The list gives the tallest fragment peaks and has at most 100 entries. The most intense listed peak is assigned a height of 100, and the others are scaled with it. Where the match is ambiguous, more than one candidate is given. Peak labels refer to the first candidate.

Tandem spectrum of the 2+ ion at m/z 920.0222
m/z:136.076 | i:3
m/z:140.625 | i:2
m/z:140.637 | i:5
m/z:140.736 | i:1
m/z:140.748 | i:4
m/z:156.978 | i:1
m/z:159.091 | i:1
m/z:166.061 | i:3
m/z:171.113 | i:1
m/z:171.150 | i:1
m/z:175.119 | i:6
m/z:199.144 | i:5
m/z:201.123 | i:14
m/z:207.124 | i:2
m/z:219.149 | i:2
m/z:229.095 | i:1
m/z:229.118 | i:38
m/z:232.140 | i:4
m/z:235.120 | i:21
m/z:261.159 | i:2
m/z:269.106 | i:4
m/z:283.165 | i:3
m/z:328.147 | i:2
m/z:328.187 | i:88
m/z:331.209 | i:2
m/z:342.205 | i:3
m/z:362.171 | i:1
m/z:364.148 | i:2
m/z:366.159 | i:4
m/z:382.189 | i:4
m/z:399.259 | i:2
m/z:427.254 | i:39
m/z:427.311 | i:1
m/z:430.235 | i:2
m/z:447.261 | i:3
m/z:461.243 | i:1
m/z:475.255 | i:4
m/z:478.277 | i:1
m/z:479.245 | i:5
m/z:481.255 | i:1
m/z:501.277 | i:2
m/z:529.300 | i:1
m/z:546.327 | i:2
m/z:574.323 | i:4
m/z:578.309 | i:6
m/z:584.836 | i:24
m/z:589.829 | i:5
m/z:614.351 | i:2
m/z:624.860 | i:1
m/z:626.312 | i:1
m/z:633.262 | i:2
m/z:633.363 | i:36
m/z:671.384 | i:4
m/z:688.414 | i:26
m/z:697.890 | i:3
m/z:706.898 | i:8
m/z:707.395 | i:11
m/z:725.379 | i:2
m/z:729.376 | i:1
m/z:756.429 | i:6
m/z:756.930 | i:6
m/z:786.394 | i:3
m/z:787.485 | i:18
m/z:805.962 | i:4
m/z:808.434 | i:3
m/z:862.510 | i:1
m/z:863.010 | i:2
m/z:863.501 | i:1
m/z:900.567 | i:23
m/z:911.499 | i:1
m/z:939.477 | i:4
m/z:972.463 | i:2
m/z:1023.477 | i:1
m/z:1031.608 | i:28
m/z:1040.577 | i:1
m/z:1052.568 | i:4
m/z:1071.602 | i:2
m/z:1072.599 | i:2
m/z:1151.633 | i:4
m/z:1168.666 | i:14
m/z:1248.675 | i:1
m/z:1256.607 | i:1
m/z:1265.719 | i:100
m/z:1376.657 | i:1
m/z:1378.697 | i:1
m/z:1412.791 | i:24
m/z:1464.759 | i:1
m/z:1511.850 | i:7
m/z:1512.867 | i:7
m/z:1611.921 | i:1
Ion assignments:
175.119: y1 +R
232.140: y2 +G
331.209: y3 +V
478.277: y4 +F
688.414: y6 +PL
787.485: y7 +V
900.567: y8 +I
1031.608: y9 +M
1168.666: y10 +H
584.836: y10^2+
1265.719: y11 +P
633.363: y11^2+
1412.791: y12 +F
706.898: y12^2+
1511.850: y13 +V
756.429: y13^2+
805.962: y14^2+ +V
862.510: y15^2+ +I
229.118: b2 +DI
328.187: b3 +V
427.254: b4 +V
574.323: b5 +F
808.434: b7 +PH
939.477: b8 +M
1052.568: b9 +I
1151.633: b10 +V
1248.675: b11 +P
201.123: a2
399.259: a4
546.327: a5
171.150: internal VV-CO
199.144: internal VV
207.124: internal PH-CO
235.120: internal PH
261.159: internal LF
269.106: internal HM
366.159: internal PHM
382.189: internal FPH
479.245: internal PHMI
481.255: internal VFPH
578.309: internal PHMIV
707.395: y12^2+ iso1
756.930: y13^2+ iso1
863.010: y15^2+ iso1
Leading candidate: DIVVFPHMIVPLFVGR
Reliability: 0.99
Molecular formula: C89H139N21O19S | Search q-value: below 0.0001 | Organism: Paracoccus denitrificans | Neutral mass: 1838.030 Da

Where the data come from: This one is from Paracoccus denitrificans SD1. Sample conditions: material: cells. The protease used was trypsin. Fragmentation was carried out by HCD, with Orbitrap Exploris 480 as the instrument.